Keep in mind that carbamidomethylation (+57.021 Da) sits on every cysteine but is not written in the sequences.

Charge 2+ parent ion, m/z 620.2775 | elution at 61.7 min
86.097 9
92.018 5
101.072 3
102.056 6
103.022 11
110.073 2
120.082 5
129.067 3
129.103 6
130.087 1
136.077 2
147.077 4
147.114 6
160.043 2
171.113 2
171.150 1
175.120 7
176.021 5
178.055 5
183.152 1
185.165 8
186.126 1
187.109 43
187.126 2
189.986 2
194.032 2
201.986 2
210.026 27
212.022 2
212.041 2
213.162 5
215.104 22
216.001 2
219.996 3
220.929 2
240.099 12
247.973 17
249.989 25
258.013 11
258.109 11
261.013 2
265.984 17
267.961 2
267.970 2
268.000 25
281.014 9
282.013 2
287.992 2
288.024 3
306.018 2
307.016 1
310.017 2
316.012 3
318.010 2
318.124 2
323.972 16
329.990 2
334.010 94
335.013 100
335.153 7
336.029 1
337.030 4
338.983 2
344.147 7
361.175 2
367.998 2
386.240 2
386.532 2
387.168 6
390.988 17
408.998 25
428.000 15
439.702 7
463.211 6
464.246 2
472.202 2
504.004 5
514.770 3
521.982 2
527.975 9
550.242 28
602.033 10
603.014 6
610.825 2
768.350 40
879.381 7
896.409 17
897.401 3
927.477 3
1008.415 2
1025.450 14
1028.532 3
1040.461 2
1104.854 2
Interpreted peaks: 187.109 is a2, 768.350 is y6, 550.242 is y4, 215.104 is b2, 896.409 is y7, 1025.450 is y8, 175.120 is y1, 879.381 is y7-NH3, 439.702 is y7-H2O^2+, 335.153 is y2, 344.147 is b3, 102.056 is immonium E, 463.211 is y3, 120.082 is immonium F, 101.072 is immonium Q, 318.124 is y2-NH3, 1008.415 is y8-NH3, 472.202 is b4
Best candidate: DVEQFASQCR, confident, 99%
Mods: only the fixed ones | Calculated monoisotopic mass: 1238.5350 Da | Mass error: +4.4 ppm | Observed mass: 1238.540 Da | Order not fixed by the main ion series: D1-V2, F5-A6

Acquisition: Proteolysis: trypsin. Instrument | Q Exactive.